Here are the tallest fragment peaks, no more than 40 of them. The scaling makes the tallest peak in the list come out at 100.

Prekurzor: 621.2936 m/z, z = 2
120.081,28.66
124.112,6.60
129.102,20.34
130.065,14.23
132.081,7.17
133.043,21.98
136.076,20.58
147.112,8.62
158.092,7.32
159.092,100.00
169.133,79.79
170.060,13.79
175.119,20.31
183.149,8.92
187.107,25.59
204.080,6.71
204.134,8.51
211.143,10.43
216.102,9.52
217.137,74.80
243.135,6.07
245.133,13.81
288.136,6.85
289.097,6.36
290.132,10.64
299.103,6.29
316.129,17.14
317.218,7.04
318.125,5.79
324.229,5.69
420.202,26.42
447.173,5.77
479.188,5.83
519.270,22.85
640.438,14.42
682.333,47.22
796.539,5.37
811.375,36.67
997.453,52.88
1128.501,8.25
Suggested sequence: IMWEYVGMGR, probability 99%
PTMs: none
Chemical formula: C56H84N14O14S2
Error: -0.5 ppm
Matched intensity: 59%
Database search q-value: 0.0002
Measured neutral mass: 1240.573 Da
Residues whose order the peaks leave open: G7-G9
Interpreted peaks:
mz,ion
175.119,y1
420.202,y4
519.270,y5
682.333,y6
811.375,y7
997.453,y8
1128.501,y9
245.133,b2
158.092,y1-NH3
217.137,a2
288.136,VGM internal
290.132,MW-CO internal
316.129,WE internal
318.125,MW internal
479.188,WEY internal
136.076,imm(Y)
159.092,imm(W)

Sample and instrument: The protein sample was treated with trypsin for digestion. Setup: Q Exactive HF, HCD.